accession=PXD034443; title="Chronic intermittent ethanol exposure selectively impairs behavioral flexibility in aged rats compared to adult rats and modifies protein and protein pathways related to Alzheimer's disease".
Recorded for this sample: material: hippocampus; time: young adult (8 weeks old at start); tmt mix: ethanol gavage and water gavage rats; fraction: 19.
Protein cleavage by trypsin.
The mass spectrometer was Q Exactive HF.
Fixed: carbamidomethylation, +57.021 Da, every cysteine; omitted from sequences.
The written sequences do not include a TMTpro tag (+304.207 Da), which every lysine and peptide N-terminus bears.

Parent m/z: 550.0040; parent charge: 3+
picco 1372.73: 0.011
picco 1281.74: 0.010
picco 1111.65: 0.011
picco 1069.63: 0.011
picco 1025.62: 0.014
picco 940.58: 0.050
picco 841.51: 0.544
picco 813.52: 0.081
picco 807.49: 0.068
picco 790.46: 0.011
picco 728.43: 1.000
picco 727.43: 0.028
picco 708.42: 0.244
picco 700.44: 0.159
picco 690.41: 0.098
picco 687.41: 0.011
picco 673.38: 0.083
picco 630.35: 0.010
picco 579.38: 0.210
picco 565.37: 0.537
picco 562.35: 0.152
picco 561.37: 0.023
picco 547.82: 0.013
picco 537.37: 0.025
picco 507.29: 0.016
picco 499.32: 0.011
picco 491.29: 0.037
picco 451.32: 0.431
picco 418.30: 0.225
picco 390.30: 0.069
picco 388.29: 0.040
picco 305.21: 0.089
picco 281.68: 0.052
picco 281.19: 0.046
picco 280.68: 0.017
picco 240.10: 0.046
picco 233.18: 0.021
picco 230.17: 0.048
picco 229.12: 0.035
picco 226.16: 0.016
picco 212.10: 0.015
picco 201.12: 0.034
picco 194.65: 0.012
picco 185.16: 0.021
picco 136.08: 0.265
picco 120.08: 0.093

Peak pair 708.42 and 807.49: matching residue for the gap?
The spacing comes out at 99.07. That corresponds to valine (V), residue mass 99.07.

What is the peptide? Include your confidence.
  IFYLVEQK (confidence 99%)

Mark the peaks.
451.32: y_1
226.16: y_1²⁺
579.38: y_2
708.42: y_3
807.49: y_4
418.30: b_1
565.37: b_2
728.43: b_3
841.51: b_4
940.58: b_5
1069.63: b_6
561.37: y_2-H2O
562.35: y_2-NH3
281.68: y_2-NH3²⁺
690.41: y_3-H2O
790.46: y_4-NH3
390.30: a_1
537.37: a_2
700.44: a_3
813.52: a_4
201.12: int VE-CO
229.12: int VE
120.08: F immonium
136.08: Y immonium
305.21: tag ion

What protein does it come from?
histidine--tRNA ligase (Hars2, F1M9C9), residues 391 to 398 (other genes whose proteins hold it: 1).